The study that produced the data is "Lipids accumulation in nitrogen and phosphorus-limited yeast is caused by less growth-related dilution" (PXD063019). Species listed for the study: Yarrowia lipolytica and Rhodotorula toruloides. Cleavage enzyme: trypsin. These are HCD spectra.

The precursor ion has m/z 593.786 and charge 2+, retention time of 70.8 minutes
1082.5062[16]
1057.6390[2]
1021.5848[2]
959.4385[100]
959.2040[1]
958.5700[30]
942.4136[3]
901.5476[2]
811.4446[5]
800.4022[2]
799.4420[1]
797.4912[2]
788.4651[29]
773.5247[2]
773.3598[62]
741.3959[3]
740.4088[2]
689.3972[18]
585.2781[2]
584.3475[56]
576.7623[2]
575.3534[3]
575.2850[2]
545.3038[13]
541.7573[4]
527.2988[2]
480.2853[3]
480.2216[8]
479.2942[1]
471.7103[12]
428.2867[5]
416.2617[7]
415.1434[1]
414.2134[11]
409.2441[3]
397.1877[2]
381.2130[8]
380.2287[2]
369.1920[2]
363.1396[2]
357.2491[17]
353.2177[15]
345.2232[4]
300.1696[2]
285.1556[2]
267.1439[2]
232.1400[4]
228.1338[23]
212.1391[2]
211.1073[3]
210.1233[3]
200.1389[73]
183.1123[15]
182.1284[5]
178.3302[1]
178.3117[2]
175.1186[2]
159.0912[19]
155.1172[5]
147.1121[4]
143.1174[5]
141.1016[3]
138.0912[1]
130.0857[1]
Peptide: NLWC(+125.05)EALGR [firm]
Molecular formula: C52H79N15O15S; Calculated monoisotopic mass: 1185.5601 Da; Matched intensity: 55%; Bonds covered: 7 of 8; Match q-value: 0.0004; Residues the ladder does not order: N1-L2
Peak assignments: [(159.0912, "immonium W"), (175.1186, "y1"), (200.1389, "a2"), (210.1233, "b2-H2O"), (211.1073, "b2-NH3"), (228.1338, "b2"), (232.1400, "y2"), (300.1696, "int LW"), (345.2232, "y3"), (397.1877, "b3-NH3"), (414.2134, "b3"), (415.1434, "int WC(+125.05)"), (416.2617, "y4"), (471.7103, "y7-NH3^2+"), (480.2216, "y7^2+"), (545.3038, "y5"), (585.2781, "parent-NH3^2+"), (773.3598, "y6"), (942.4136, "y7-NH3"), (959.4385, "y7")]